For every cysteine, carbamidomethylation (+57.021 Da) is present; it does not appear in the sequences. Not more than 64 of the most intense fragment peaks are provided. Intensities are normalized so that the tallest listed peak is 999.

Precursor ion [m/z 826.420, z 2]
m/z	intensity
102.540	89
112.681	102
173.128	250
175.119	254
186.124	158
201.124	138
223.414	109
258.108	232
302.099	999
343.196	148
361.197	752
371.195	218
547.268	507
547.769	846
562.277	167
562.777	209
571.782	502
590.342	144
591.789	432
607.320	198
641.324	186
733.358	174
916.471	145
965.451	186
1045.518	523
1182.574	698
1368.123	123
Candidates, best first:
#1 ADALVHEQELELER 90%
Cleavages seen: 6 of 13; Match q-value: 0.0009; From protein: Ribonuclease Y (rny, A0A3Q8CYA6); Position in protein: 134-147; Protein's organism: Liquorilactobacillus hordei; Measured neutral mass: 1650.825 Da; Order not shown by the fragments: A1-A3, Q8-E13
Fragment matches:
102.540	89	unassigned
112.681	102	unassigned
173.128	250	unassigned
175.119	254	y1
186.124	158	unassigned
201.124	138	unassigned
223.414	109	unassigned
258.108	232	b3
302.099	999	unassigned
343.196	148	a4
361.197	752	unassigned
371.195	218	b4
547.268	507	unassigned
547.769	846	unassigned
562.277	167	unassigned
562.777	209	unassigned
571.782	502	unassigned
590.342	144	unassigned
591.789	432	y9²⁺
607.320	198	b6
641.324	186	y10²⁺
733.358	174	unassigned
916.471	145	y7
965.451	186	unassigned
1045.518	523	y8
1182.574	698	y9
1368.123	123	unassigned

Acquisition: Sample conditions: organism: Liquorilactobacillus hordei; strain: TMW 1.1822; material: whole culture cells; treatment: none (single culture); time: 10 hour; medium: water kefir medium. The sample was digested using trypsin. Acquired on Q Exactive HF with HCD.